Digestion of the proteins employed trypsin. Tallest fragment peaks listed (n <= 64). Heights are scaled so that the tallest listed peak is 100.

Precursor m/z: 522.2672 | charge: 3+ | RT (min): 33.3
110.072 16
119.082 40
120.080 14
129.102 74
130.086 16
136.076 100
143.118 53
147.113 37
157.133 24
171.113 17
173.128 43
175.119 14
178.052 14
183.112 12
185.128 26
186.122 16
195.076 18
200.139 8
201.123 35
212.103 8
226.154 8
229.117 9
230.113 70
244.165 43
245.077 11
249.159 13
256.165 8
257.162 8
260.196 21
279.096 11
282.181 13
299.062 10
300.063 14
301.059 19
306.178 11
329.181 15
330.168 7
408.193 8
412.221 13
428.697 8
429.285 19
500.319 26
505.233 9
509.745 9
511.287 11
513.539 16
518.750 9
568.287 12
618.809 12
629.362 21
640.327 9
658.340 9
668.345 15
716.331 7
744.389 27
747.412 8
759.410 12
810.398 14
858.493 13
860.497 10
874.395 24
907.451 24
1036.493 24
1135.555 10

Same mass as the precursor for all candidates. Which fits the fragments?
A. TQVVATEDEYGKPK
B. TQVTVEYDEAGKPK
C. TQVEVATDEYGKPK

B fits best. The counts of b and y ions that match are 7 for A, 16 for B and 7 for C.

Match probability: 99%
Fragment matches: 136.076 -> Y immonium | 129.102 -> y1-H2O+ | 230.113 -> b2+ | 173.128 -> internal-VT-CO | 244.165 -> y2+ | 147.113 -> y1+ | 201.123 -> internal-VT | 744.389 -> y7+ | 500.319 -> y5+ | 1036.493 -> y9+ | 907.451 -> y8+ | 629.362 -> y6+ | 429.285 -> y4+ | 186.122 -> internal-GK | 130.086 -> y1-NH3+ | 668.345 -> y12++ | 329.181 -> b3+ | 412.221 -> b4-H2O+ | 568.287 -> y10++ | 618.809 -> y11++ | 183.112 -> internal-VT-H2O | 279.096 -> internal-YD | 245.077 -> internal-DE | 511.287 -> b5-H2O+ | 306.178 -> y6-H2O++ | 1135.555 -> y10+ | 229.117 -> internal-VE | 518.750 -> y9++ | 658.340 -> b6+ | 509.745 -> y9-H2O++ | 640.327 -> b6-H2O+ | 212.103 -> b2-H2O+ | 257.162 -> internal-AGK | 226.154 -> y2-H2O+ | 330.168 -> internal-TVE